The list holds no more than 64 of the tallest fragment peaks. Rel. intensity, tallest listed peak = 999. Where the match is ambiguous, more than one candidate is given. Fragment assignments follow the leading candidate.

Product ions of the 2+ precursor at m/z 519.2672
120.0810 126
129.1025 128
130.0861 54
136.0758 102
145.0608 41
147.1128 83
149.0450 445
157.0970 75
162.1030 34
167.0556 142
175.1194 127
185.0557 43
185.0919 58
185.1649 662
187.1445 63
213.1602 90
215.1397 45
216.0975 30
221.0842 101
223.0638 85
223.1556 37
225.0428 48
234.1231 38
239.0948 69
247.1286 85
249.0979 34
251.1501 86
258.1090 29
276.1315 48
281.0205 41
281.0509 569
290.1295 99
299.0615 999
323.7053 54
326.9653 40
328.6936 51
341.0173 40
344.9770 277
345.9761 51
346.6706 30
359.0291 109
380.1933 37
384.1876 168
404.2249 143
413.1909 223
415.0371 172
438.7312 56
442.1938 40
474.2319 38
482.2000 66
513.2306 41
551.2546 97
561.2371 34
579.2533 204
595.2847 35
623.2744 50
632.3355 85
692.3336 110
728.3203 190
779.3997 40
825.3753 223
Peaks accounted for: 247.13 (y2) | 384.19 (y3) | 513.23 (y4) | 728.32 (y6) | 825.38 (y7) | 413.19 (y7(2+)) | 213.16 (b2) | 623.27 (y5-H2O) | 185.16 (a2) | 380.19 (int EHL) | 442.19 (int PSQE) | 482.20 (int SQEH) | 579.25 (int PSQEH) | 692.33 (int PSQEHL)
Ranked matches:
* VIPSQEHLD - 0.99
PTMs: none; Precursor error: +0.9 ppm; Explained intensity: 30%; Bond coverage: 5 of 8; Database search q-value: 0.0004; Protein: Na(+)/H(+) exchange regulatory cofactor NHE-RF1 (Nherf1, P70441); Position in protein: 239-247; Protein's organism: Mus musculus; Neutral mass: 1036.520 Da; Specificity: one end was not made by the enzyme; Residues whose order the peaks leave open: V1-I2, S4-Q5, L8-D9

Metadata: Species sampled: Mus musculus. Experimental condition: material: kidney mitochondrial membranes; genotype: Ndufs4 knockout (-/-); health: Leigh syndrome model; time: age 4-5 weeks. The enzyme used for digestion was trypsin. The instrument was Q Exactive HF, and the fragmentation method was HCD.